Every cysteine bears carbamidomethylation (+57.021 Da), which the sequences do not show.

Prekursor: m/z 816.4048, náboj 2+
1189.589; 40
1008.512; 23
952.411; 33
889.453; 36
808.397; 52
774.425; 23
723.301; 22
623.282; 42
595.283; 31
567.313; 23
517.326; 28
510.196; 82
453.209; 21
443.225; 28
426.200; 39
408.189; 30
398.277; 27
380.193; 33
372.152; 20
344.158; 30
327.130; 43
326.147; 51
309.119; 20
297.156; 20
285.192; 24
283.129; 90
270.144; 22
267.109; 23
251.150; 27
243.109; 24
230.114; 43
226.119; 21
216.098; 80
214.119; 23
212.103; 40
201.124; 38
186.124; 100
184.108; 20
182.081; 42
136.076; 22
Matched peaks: 182.081 y1 +Y; 283.129 y2 +T; 567.313 y5 +GKV; 1189.589 y10; 230.114 b3 +GAT; 344.158 b4 +N; 443.225 b5 +V; 952.411 b9; 212.103 b3-H2O; 326.147 b4-H2O; 327.130 b4-NH3; 426.200 b5-NH3; 285.192 int GKV; 380.193 int EHI; 398.277 int IGKV; 510.196 int DQEH; 136.076 immonium Y
Matches:
- GATNVDQEHIGKVTY	very high, 99%
Mods: none | Molecular formula: C70H110N20O25 | Calculated monoisotopic mass: 1630.7951 Da | Explained intensity: 48% | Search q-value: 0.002 | Source protein: Sodium/potassium-transporting ATPase subunit beta-1 (nkb-1, Q93235) | Protein's organism: Caenorhabditis elegans | Measured neutral mass: 1630.795 Da | Order not shown by the fragments: G1-T3, D6-H9, G11-V13

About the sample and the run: The specimen is from Caenorhabditis elegans. Sample conditions: strain: syp-4::ha(ie29); gfp::cosa-1(meIs8); genotype: HA-tagged SYP-4, GFP-tagged COSA-1; material: meiotic nuclei from germline; time: young adult (48 hours after L1); medium: peptone-enriched nematode growth medium with E. coli OP50; treatment: bait: anti-HA antibody (SYP-4::HA); extract: anti-HA immunoprecipitation, in-gel digestion. Proteolysis was carried out with chymotrypsin.